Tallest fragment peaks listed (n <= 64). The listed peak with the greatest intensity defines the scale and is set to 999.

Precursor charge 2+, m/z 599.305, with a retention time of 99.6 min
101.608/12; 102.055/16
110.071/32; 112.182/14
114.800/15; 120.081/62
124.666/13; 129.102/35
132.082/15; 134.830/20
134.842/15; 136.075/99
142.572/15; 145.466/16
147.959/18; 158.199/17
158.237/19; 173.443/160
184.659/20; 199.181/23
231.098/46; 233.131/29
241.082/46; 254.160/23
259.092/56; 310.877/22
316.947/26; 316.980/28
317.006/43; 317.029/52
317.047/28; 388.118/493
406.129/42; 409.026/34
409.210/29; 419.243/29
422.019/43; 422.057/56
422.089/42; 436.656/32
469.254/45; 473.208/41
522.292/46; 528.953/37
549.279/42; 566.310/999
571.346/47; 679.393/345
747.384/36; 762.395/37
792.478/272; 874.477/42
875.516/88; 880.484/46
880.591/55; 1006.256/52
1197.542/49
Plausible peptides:
  EEM[Oxidation]LLPRFF (almost certain)
Calculated monoisotopic mass: 1196.5900 Da
Share of listed intensity explained: 63%
Bonds covered: 5 of 8
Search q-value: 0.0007
From protein: Serine/threonine-protein phosphatase 4 regulatory subunit 1 (PPP4R1, Q8TF05)
Order not fixed by the main ion series: R7-F9
Ions assigned:
101.608/12 unassigned; 102.055/16 a1
110.071/32 unassigned; 112.182/14 unassigned
114.800/15 unassigned; 120.081/62 immonium F
124.666/13 unassigned; 129.102/35 unassigned
132.082/15 unassigned; 134.830/20 unassigned
134.842/15 unassigned; 136.075/99 unassigned
142.572/15 unassigned; 145.466/16 unassigned
147.959/18 unassigned; 158.199/17 unassigned
158.237/19 unassigned; 173.443/160 unassigned
184.659/20 unassigned; 199.181/23 unassigned
231.098/46 a2; 233.131/29 unassigned
241.082/46 b2-H2O; 254.160/23 int(PR)
259.092/56 b2; 310.877/22 unassigned
316.947/26 unassigned; 316.980/28 unassigned
317.006/43 unassigned; 317.029/52 unassigned
317.047/28 unassigned; 388.118/493 b3-H2O
406.129/42 b3; 409.026/34 unassigned
409.210/29 unassigned; 419.243/29 unassigned
422.019/43 unassigned; 422.057/56 unassigned
422.089/42 unassigned; 436.656/32 unassigned
469.254/45 y3; 473.208/41 unassigned
522.292/46 unassigned; 528.953/37 unassigned
549.279/42 y4-NH3; 566.310/999 y4
571.346/47 unassigned; 679.393/345 y5
747.384/36 unassigned; 762.395/37 unassigned
792.478/272 y6; 874.477/42 unassigned
875.516/88 y7-CH4SO; 880.484/46 unassigned
880.591/55 unassigned; 1006.256/52 unassigned
1197.542/49 unassigned

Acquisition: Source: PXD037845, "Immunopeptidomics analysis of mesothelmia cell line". Sampled organism(s): Homo sapiens. Protease treatment was omitted before the peptides were measured. MS instrument: Orbitrap Fusion.